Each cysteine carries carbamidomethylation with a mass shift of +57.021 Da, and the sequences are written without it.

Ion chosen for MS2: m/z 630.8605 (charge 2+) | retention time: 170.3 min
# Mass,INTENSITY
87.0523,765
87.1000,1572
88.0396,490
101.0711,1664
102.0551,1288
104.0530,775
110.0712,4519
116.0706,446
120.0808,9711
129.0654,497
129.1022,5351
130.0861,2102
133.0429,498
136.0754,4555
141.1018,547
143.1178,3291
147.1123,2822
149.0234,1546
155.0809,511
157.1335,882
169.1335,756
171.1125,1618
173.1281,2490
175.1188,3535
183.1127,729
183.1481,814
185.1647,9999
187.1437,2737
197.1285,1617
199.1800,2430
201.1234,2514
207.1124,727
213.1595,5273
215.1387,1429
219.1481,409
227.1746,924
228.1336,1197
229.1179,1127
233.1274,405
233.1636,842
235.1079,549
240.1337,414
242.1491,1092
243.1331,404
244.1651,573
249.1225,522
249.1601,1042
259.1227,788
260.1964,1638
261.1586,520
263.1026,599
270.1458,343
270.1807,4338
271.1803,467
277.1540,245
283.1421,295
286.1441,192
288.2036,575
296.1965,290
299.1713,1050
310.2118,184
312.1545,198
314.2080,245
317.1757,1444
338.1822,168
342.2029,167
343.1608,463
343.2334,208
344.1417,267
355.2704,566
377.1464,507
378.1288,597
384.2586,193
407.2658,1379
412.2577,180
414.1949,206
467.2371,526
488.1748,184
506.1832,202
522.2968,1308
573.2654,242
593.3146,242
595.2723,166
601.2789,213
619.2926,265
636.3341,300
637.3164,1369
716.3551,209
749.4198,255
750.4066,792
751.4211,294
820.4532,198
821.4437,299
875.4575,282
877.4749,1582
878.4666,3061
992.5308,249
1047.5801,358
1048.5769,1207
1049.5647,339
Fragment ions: 88.0396 -> D immonium, 120.0808 -> F immonium, 129.1022 -> y1-H2O, 130.0861 -> y1-NH3, 147.1123 -> y1, 185.1647 -> a2, 213.1595 -> b2, 228.1336 -> int. GIG, 242.1491 -> int. IGA, 260.1964 -> y2, 270.1807 -> b3, 299.1713 -> int. GIGA, 378.1288 -> int. N(+0.98)DF, 407.2658 -> y3, 522.2968 -> y4, 637.3164 -> y5, 750.4066 -> y6, 821.4437 -> y7, 878.4666 -> y8, 1048.5769 -> y10
Suggested sequence: VLGIGALN(+0.98)DFLK
Probability correct: 98%
Modifications: deamidation on N8 | Molecular formula: C59H97N13O17 | Error: -4.8 ppm | Explained intensity: 45% | Protein match: Major egg antigen (A0A5K4F2D7) | Location: 122-133 | Species: Schistosoma mansoni | Observed mass: 1259.706 Da | Residues whose order the peaks leave open: V1-L2

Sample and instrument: Species: Schistosoma mansoni. Recorded for this sample: material: male head; time: adult, 45 days after mouse infection; sex: male. The peptides come from proteins digested with trypsin.